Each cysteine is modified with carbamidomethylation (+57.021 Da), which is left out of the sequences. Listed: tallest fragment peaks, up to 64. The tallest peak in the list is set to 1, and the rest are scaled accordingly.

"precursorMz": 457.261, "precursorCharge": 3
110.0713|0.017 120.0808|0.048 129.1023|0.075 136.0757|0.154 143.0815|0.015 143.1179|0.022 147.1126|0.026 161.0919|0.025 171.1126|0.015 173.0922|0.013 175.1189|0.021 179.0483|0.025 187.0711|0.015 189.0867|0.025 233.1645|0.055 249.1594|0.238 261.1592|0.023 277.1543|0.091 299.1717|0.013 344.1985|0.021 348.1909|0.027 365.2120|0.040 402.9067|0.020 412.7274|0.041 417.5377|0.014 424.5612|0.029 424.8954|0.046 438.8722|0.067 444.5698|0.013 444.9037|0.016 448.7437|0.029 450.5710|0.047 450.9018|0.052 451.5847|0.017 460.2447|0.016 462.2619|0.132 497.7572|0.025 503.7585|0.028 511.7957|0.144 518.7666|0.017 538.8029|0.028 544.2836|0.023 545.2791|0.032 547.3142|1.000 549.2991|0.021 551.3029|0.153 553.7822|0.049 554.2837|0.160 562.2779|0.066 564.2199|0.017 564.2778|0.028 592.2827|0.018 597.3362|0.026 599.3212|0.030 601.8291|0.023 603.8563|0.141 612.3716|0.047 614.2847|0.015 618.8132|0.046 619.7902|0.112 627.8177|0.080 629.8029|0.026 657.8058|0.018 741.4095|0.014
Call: YLAVVHPTRSAR
P(correct): 0.99
Modifications: none; Formula: C61H100N20O16; Theoretical neutral mass: 1368.7626 Da; Matched intensity: 55%; Measured neutral mass: 1368.761 Da
Ion assignments:
110.0713|0.017[imm. H] 120.0808|0.048[?] 129.1023|0.075[?] 136.0757|0.154[imm. Y] 143.0815|0.015[?] 143.1179|0.022[internal AV-CO] 147.1126|0.026[?] 161.0919|0.025[?] 171.1126|0.015[internal AV] 173.0922|0.013[?] 175.1189|0.021[y1] 179.0483|0.025[?] 187.0711|0.015[?] 189.0867|0.025[?] 233.1645|0.055[?] 249.1594|0.238[a2] 261.1592|0.023[?] 277.1543|0.091[b2] 299.1717|0.013[?] 344.1985|0.021[y6 2+] 348.1909|0.027[b3] 365.2120|0.040[y10 3+] 402.9067|0.020[y11 3+] 412.7274|0.041[y7 2+] 417.5377|0.014[?] 424.5612|0.029[?] 424.8954|0.046[?] 438.8722|0.067[?] 444.5698|0.013[?] 444.9037|0.016[?] 448.7437|0.029[?] 450.5710|0.047[?] 450.9018|0.052[?] 451.5847|0.017[parent-NH3 3+] 460.2447|0.016[?] 462.2619|0.132[y8 2+] 497.7572|0.025[?] 503.7585|0.028[?] 511.7957|0.144[y9 2+] 518.7666|0.017[?] 538.8029|0.028[y10-NH3 2+] 544.2836|0.023[?] 545.2791|0.032[?] 547.3142|1.000[y10 2+] 549.2991|0.021[?] 551.3029|0.153[?] 553.7822|0.049[?] 554.2837|0.160[?] 562.2779|0.066[?] 564.2199|0.017[?] 564.2778|0.028[?] 592.2827|0.018[?] 597.3362|0.026[?] 599.3212|0.030[?] 601.8291|0.023[?] 603.8563|0.141[y11 2+] 612.3716|0.047[?] 614.2847|0.015[?] 618.8132|0.046[?] 619.7902|0.112[?] 627.8177|0.080[?] 629.8029|0.026[?] 657.8058|0.018[?] 741.4095|0.014[?]

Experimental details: Sample details: run type: standard. Fragmentation method: HCD. Material: synthetic peptides.